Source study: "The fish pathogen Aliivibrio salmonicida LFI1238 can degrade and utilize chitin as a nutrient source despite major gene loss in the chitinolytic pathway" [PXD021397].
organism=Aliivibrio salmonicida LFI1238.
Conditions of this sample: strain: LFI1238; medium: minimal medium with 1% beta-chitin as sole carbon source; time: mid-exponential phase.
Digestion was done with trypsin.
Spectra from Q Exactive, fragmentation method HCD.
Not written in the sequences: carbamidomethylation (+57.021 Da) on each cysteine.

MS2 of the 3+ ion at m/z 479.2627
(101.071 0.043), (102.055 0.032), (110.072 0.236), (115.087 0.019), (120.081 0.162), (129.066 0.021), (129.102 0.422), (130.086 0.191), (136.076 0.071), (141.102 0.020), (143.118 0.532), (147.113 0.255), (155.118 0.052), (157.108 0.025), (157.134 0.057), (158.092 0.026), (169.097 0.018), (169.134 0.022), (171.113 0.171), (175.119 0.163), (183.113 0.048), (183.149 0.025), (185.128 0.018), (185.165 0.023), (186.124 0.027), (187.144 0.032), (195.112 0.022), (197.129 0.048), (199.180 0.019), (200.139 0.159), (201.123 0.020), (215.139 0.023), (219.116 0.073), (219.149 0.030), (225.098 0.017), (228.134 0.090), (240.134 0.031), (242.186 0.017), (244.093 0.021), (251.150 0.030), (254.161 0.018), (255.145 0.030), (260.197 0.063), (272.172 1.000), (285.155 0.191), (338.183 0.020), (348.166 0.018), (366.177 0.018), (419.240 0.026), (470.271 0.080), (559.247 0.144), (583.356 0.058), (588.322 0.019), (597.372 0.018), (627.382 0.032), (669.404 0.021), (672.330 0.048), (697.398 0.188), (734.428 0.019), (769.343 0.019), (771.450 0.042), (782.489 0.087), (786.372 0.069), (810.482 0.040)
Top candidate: M(+15.99)VNEVLHSHLLK (90%)
Modified residues: oxidation on M1
Calculated mass: 1434.7653 Da
Intensity explained: 25%
Cleavages seen: 5 of 11
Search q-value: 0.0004
From protein: NADPH-dependent 7-cyano-7-deazaguanine reductase (queF, B6EGG7)
Residues: 174-185
Protein's organism: Aliivibrio salmonicida
Matched peaks: 129.102 y1-H2O | 147.113 y1 | 110.072 imm H | 130.086 y1-NH3 | 219.116 a2 | 260.197 y2 | 183.113 b2-CH4SO | 187.144 y3++ | 102.055 imm E | 734.428 y6 | 597.372 y5 | 242.186 y2-H2O
Likely also present: GINLGDDPR (2+), giving 171.113 b2 | 175.119 y1 | 272.172 y2 | 285.155 b3 | 559.247 y5 | 672.330 y6 | 786.372 y7